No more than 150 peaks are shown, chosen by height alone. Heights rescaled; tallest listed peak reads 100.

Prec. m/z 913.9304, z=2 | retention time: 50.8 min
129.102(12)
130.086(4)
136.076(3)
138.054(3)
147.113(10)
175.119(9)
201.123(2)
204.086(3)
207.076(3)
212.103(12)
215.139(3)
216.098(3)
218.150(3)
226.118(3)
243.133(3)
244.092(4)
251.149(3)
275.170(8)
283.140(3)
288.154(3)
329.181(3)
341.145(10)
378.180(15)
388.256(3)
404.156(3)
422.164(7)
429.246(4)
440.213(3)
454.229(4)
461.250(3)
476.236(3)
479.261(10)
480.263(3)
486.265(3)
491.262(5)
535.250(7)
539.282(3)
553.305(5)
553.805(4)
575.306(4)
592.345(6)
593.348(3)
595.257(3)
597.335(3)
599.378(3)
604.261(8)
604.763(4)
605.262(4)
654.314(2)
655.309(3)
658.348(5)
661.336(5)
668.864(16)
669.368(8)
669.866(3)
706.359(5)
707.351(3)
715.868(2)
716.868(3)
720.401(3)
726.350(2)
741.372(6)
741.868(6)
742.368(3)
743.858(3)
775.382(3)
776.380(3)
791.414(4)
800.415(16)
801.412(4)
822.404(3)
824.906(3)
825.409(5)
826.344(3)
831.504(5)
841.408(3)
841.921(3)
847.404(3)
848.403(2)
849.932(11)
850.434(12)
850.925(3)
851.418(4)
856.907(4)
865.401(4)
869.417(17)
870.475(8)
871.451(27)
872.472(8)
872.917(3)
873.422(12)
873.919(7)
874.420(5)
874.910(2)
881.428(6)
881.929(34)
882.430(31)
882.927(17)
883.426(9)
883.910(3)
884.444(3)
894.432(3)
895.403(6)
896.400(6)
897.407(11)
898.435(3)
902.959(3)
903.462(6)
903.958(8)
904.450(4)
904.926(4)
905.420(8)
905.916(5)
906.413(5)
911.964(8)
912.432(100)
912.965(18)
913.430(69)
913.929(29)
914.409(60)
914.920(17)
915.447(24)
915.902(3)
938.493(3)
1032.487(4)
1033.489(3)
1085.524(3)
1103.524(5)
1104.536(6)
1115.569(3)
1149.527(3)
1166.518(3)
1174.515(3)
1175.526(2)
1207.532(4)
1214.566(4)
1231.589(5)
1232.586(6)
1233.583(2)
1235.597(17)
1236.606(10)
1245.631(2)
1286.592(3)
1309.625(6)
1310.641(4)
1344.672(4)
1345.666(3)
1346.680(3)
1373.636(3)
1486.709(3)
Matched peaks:
175.119,y1
212.103,b2
341.145,b3
454.229,b4
597.335,y5-CH4SO
661.336,y5
743.858,y12^2
775.382,y6
776.380,y6 13C
824.906,y14-CH4SO^2
825.409,y14-CH4SO^2 13C
856.907,y14^2
881.929,p-CH4SO^2
882.430,p-CH4SO^2 13C
882.927,p-CH4SO^2 13C2
883.426,p-CH4SO^2 13C3
904.926,p-H2O^2
905.420,p-NH3^2
905.916,p-NH3^2 13C
906.413,p-NH3^2 13C2
913.929,p^2
1149.527,y9
1166.518,b10
1286.592,y10
1309.625,y11-CH4SO
1373.636,y11
1486.709,y12
Top hit: NPEISHM[Oxidation]LNNPELM[Oxidation]R, strong, 90%
Elemental formula: C75H123N23O26S2
Calculated monoisotopic mass: 1825.8451 Da
Explained intensity: 20%
Bond coverage: 9 of 14
Source protein: Ubiquilin-4 (UBQLN4, Q9NRR5)
Protein positions: 232-246
Taxon: Homo sapiens
Measured neutral mass: 1825.846 Da

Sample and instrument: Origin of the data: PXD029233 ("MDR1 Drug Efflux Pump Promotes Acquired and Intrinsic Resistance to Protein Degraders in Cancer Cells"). Biological source: Homo sapiens. Recorded for this sample: strain: SUM159; material: cancer cells; resistance: MZ1-resistant; extract: total proteome. Digest: trypsin. The technique used to fragment the peptides was HCD.